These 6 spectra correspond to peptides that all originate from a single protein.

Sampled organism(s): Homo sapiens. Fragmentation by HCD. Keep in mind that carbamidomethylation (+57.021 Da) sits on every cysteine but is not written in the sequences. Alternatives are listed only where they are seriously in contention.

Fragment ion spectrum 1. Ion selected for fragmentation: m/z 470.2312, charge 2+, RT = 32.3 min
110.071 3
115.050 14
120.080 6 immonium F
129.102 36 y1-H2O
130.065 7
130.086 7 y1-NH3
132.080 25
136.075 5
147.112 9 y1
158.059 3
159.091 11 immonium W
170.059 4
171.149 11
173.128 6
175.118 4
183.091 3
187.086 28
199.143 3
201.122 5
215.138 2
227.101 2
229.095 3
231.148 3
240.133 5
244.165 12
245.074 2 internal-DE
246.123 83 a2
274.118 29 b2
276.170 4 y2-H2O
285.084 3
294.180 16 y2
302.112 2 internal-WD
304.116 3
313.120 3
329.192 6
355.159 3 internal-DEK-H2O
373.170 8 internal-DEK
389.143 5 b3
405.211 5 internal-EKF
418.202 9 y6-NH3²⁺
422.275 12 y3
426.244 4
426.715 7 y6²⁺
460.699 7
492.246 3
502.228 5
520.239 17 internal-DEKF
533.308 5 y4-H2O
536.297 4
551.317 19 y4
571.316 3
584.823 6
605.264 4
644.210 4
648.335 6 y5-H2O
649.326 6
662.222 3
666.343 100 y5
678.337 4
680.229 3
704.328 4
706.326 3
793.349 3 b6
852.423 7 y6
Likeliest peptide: SWDEKFK
Reliability: 0.99
Close rivals: none in contention

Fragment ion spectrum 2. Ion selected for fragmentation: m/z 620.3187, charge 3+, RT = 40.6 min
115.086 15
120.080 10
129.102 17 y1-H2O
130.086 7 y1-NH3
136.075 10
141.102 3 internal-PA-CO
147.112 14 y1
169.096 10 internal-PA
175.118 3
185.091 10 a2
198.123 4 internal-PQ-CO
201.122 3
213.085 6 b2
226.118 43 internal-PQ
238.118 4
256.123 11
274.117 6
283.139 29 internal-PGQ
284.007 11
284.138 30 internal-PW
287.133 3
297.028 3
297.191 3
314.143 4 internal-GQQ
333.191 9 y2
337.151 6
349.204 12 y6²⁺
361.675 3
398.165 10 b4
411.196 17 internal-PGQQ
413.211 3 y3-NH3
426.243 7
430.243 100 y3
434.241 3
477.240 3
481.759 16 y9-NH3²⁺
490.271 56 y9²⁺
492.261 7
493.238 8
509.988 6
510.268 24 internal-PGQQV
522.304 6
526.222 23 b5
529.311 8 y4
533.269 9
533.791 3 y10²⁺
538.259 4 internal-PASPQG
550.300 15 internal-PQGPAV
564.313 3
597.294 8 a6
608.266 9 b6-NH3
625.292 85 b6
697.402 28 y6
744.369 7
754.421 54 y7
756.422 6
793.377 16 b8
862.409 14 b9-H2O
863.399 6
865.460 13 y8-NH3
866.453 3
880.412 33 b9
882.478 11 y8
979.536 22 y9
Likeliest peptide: DPGQQVPASPQGPAVPWK
Reliability: 0.99
Close rivals: none in contention

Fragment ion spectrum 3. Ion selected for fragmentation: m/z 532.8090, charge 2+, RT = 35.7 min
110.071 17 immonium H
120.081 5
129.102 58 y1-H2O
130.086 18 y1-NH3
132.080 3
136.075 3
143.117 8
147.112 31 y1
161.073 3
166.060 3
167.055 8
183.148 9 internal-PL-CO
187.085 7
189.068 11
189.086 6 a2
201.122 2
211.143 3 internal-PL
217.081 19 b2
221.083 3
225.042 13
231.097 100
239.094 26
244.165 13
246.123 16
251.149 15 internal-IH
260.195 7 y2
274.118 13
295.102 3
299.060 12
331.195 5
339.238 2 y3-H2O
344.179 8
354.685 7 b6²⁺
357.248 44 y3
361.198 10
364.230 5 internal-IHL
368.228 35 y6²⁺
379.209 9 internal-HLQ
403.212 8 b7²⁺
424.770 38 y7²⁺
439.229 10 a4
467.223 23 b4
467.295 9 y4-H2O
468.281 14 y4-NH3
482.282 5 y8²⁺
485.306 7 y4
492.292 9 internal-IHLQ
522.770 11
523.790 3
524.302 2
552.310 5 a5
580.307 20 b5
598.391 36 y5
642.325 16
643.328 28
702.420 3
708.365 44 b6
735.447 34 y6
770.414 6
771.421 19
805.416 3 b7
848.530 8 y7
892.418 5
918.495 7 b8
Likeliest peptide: TDIHLQPLK
Reliability: 0.99
Close rivals: none in contention

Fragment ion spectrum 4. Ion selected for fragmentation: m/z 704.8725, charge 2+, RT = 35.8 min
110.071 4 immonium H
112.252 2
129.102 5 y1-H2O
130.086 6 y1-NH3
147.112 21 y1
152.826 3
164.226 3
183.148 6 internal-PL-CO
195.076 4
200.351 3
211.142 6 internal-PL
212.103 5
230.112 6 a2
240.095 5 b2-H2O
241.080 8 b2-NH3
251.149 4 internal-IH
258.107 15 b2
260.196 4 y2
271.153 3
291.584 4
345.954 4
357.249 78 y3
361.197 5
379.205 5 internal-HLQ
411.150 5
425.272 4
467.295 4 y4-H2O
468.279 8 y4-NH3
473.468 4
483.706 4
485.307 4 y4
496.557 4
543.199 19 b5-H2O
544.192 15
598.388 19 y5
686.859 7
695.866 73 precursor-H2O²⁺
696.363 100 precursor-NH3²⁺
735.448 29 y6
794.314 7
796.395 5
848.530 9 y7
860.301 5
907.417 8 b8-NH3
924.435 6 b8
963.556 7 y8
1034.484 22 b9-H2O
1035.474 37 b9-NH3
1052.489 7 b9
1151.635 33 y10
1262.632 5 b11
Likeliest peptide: QESTDIHLQPLK
Reliability: 0.99
Close rivals: none in contention

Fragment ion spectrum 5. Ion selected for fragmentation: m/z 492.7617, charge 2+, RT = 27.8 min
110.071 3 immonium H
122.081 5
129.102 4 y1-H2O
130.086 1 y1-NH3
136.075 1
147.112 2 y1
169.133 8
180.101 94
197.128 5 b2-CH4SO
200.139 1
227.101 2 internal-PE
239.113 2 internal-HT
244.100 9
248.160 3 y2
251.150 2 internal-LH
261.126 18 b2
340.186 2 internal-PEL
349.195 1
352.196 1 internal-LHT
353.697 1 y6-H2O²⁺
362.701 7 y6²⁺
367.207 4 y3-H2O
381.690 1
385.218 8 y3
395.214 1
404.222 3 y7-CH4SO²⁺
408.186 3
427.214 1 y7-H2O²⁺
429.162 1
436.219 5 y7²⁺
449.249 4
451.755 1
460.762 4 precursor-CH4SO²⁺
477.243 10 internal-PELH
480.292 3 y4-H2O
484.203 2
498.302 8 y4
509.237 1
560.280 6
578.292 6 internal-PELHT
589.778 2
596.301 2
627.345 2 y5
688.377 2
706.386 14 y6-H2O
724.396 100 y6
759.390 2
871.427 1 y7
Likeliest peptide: LM[+15.9949]PELHTK
Reliability: 0.99
Close rivals: none in contention

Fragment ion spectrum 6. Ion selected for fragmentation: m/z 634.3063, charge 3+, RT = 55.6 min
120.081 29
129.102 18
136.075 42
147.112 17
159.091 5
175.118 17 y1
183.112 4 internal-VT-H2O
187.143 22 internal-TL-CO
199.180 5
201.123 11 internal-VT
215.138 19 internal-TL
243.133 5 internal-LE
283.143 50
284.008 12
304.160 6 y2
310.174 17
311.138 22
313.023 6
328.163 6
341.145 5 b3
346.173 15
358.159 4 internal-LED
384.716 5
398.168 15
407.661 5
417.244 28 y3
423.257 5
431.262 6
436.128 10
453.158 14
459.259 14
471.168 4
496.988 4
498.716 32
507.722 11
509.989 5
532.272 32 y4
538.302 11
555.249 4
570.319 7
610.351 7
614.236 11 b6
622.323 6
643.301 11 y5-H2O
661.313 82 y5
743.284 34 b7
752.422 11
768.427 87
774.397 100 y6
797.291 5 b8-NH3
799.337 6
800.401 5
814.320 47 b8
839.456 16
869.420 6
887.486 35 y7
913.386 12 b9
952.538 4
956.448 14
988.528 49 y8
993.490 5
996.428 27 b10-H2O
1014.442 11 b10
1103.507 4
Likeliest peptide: NPESGEEAVTLLEDLER
Reliability: 0.99
Close rivals: none in contention

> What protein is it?
Zinc finger protein 397 (ZNF397, Q8NF99).

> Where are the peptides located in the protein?
SWDEKFK (31-37), LMPELHTK (79-86), NPESGEEAVTLLEDLER (114-130), DPGQQVPASPQGPAVPWK (134-151), QESTDIHLQPLK (160-171), TDIHLQPLK (163-171).

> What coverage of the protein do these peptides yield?
12% (62 of 534 residues).